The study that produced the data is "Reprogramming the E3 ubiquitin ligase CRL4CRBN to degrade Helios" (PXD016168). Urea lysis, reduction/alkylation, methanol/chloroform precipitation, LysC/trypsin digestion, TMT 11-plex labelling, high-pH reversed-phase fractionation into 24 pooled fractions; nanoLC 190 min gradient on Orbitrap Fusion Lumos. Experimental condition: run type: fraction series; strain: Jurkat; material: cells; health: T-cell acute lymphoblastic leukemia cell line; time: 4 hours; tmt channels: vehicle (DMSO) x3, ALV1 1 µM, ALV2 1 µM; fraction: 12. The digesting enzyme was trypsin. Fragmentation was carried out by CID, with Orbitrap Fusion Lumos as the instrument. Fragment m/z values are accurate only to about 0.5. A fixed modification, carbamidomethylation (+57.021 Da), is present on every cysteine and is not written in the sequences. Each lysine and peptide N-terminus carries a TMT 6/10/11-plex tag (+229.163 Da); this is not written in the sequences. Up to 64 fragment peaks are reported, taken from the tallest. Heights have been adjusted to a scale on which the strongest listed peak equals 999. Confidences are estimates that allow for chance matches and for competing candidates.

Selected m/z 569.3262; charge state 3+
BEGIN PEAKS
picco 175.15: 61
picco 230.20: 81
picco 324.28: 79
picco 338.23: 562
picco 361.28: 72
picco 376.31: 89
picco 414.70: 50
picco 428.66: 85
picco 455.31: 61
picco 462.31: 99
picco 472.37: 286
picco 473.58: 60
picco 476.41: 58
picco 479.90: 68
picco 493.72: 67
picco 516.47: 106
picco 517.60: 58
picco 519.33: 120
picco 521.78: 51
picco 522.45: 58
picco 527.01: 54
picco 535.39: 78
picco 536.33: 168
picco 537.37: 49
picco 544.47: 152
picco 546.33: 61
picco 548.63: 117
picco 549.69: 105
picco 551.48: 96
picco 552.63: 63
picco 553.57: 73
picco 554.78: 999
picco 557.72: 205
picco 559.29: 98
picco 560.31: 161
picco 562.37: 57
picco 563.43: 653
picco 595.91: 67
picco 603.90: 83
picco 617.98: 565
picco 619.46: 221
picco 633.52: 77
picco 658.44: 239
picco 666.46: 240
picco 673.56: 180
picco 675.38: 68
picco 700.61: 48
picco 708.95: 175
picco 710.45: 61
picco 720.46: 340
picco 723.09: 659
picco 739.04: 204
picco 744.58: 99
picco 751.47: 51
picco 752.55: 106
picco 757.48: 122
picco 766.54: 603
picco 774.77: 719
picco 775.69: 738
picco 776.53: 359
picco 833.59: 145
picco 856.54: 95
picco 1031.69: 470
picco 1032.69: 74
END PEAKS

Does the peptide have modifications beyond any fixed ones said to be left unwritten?
Modifications to report: none.

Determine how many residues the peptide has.
13 residues long.

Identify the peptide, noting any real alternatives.
  MTGRPTLTFPISR | very strong, 99%

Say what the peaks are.
175.15 -> y1, 338.23 -> b4^2, 361.28 -> b1, 455.31 -> y4-NH3, 462.31 -> b2, 472.37 -> y4, 516.47 -> y9^2, 519.33 -> b3, 535.39 -> b8-H2O^2, 544.47 -> b8^2, 563.43 -> p-H2O^3, 617.98 -> b9^2, 619.46 -> y5, 658.44 -> b4-NH3, 666.46 -> b10^2, 673.56 -> y12^2, 675.38 -> b4, 720.46 -> y6, 723.09 -> b11^2, 757.48 -> b12-H2O^2, 766.54 -> b12^2, 833.59 -> y7, 856.54 -> b6-NH3, 1031.69 -> y9, 1032.69 -> y9 iso1